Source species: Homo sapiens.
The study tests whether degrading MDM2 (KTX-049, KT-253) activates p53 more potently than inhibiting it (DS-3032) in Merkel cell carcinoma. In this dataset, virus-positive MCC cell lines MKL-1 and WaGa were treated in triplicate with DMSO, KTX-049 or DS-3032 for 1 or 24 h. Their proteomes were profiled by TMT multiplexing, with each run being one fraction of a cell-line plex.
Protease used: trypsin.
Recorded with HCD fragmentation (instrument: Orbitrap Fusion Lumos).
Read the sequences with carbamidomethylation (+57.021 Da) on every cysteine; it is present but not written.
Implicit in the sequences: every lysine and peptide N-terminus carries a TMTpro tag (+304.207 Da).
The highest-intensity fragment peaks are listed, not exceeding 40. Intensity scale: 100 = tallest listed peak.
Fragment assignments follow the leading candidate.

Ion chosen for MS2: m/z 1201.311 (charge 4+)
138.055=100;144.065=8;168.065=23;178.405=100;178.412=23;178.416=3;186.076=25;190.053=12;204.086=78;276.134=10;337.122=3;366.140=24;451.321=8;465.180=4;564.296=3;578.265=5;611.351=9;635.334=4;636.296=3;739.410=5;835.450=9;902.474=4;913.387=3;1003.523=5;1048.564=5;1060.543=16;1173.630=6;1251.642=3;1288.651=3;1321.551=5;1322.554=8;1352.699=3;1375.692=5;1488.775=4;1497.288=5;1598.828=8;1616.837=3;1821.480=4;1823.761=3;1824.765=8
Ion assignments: no assignments
Peptide: unknown